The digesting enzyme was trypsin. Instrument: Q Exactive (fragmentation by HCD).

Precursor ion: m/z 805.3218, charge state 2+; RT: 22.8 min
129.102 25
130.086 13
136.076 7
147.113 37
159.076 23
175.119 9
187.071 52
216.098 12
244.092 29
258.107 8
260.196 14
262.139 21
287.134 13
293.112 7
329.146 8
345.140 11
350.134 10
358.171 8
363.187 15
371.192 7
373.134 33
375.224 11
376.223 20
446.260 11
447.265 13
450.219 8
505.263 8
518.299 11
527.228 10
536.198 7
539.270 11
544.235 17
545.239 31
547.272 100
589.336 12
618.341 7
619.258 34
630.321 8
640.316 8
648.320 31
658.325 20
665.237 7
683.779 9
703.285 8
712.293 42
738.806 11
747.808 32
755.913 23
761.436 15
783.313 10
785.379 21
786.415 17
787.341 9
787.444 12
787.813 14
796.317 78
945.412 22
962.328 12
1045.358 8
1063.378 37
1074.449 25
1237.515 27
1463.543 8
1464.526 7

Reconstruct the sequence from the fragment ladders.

Given a precursor m/z of 805.3218 and a charge of 2+, the neutral mass equals 1608.629 Da.

The y-ion series, read from the C-terminus, with a start of 19.018 (water plus a proton):
y1 147.113: +128.095 = K
y2 262.139: +115.026 = D
y3 363.187: +101.048 = T
y4 450.219: +87.032 = S
y5 547.272: +97.053 = P
y6 648.320: +101.048 = T
y7 785.379: +137.059 = H
y8 945.412: +160.033 = C(+57.02)
y9 1074.449: +129.037 = E
y10 1237.515: +163.066 = Y
Going from the last y ion to the whole peptide (MH+): 372.12 = an unread stretch

Stepping through the b ions from the N-terminus, beginning from a proton (1.007):
b(n) 187.071: +186.064 = possibly W, or A + D, or E + G (order not shown)
b(n) 244.092: +57.021 = G
b(n) 373.134: +129.042 = E
b(n) 536.198: +163.064 = Y
b(n) 665.237: +129.039 = E
b(n) 962.328: +297.091 = possibly C(+57.02) + H (order not shown)
b(n) 1063.378: +101.050 = T
b(n) 1463.543: +400.165 = an unread stretch
Spacing between the final b ion and MH+ minus water: 128.08 = K

These steps get as far as <gap 186.064>GEYEC(cam)HTPSTDK, leaving the gaps open.

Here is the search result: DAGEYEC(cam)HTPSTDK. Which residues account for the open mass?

186.064 = DA (calculated 186.064)
Calculated mass 1608.636 Da; observed 1608.629 Da.

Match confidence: high
Annotation:
129.102	y1-H2O
130.086	y1-NH3
136.076	imm(Y)
147.113	y1
159.076	a2
187.071	b2
216.098	a3
244.092	b3
258.107	internal AGE
262.139	y2
293.112	internal EY
345.140	a4
350.134	internal GEY
363.187	y3
373.134	b4
450.219	y4
536.198	b5
547.272	y5
619.258	y10++
648.320	y6
665.237	b6
683.779	y11++
703.285	y12-H2O++
712.293	y12++
738.806	y13-H2O++
747.808	y13++
785.379	y7
796.317	precursor-H2O++
945.412	y8
962.328	b8
1045.358	b9-H2O
1063.378	b9
1074.449	y9
1237.515	y10
1463.543	b13